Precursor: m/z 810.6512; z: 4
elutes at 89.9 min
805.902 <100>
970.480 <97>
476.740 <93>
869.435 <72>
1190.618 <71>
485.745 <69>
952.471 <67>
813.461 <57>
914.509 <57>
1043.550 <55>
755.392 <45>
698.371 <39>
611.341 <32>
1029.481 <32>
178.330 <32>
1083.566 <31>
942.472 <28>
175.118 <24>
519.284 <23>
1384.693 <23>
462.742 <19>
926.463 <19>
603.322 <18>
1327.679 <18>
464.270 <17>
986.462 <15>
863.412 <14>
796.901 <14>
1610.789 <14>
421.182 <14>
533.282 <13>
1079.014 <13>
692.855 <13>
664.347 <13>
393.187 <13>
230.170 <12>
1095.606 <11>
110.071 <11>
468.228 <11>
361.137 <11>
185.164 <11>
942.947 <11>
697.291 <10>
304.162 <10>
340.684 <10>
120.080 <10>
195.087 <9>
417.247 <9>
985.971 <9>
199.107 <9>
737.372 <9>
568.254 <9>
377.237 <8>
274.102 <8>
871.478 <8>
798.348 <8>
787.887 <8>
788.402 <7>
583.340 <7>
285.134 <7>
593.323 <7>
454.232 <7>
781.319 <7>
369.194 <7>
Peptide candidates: {"[+229.1629]-FSFSGNTLVSSSADPEGHFETPIWIER": "high, 99%"}
Elemental formula: C144[13C]4H216N35[15N]O46
Monoisotopic mass: 3238.5774 Da
Share of listed intensity explained: 71%
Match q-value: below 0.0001
Taxon: Homo sapiens
Precursor neutral mass: 3238.576 Da
Residues whose order the peaks leave open: S11-A13, P15-E16, P22-I23
Peak annotations: 110.071: immonium H | 120.080: immonium F | 175.118: y1 | 195.087: GH internal | 199.107: TP internal | 230.170: whole tag | 274.102: SAD internal | 285.134: HF internal | 304.162: y2 | 361.137: SSAD internal | 377.237: b1 | 417.247: y3 | 421.182: PEGH internal | 464.270: b2 | 568.254: PEGHF internal | 583.340: a3 | 593.323: b3-H2O | 603.322: y4 | 611.341: b3 | 664.347: y10²⁺ | 692.855: y11²⁺ | 697.291: PEGHFE internal | 698.371: b4 | 755.392: b5 | 796.901: y13-H2O²⁺ | 805.902: y13²⁺ | 813.461: y6 | 863.412: y14²⁺ | 869.435: b6 | 914.509: y7 | 952.471: b7-H2O | 970.480: b7 | 985.971: y17²⁺ | 1029.481: y18²⁺ | 1043.550: y8 | 1079.014: y19²⁺ | 1083.566: b8 | 1190.618: y9 | 1327.679: y10 | 1384.693: y11 | 1610.789: y13

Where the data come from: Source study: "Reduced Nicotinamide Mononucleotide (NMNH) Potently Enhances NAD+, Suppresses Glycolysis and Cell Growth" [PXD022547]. The biological material was derived from Homo sapiens. Experimental condition: material: cultured cells. Peptides were generated by digestion with trypsin. These are HCD spectra acquired on Orbitrap Fusion Lumos.